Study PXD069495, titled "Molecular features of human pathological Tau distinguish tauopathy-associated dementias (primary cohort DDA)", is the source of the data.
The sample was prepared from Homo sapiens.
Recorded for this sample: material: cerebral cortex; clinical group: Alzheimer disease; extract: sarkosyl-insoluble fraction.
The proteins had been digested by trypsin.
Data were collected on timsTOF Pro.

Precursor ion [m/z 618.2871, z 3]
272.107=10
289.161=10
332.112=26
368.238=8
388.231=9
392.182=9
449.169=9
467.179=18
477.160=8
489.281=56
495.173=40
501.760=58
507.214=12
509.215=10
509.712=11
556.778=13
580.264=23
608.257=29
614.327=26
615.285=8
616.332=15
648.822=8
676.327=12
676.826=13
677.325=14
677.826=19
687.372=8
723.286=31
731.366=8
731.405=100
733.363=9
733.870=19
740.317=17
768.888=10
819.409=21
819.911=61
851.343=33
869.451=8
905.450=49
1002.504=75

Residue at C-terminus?
Arginine, i.e. R.

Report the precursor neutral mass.
The neutral mass is 1851.839 Da, from (m/z − 1.00728) × 3.

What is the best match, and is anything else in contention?
TDDYLDQPC(pam)LETVNR (0.99)

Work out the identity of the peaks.
272.107 = internal PC(pam), 289.161 = y2, 332.112 = b3, 388.231 = y3, 392.182 = internal DYL, 467.179 = a4, 477.160 = b4-H2O, 489.281 = y4, 495.173 = b4, 501.760 = y8^2+, 556.778 = y9-H2O^2+, 580.264 = a5, 608.257 = b5, 615.285 = internal PC(pam)LET, 723.286 = b6, 731.405 = y6, 851.343 = b7, 905.450 = y7, 1002.504 = y8

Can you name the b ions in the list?
b3, b4, b5, b6 and b7.

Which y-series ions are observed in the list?
y2, y3, y4, y6, y7 and y8.

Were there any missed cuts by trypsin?
No missed sites.

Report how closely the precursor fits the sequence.
The theoretical value, m/z 618.2842, yields a relative error of +4.6 ppm.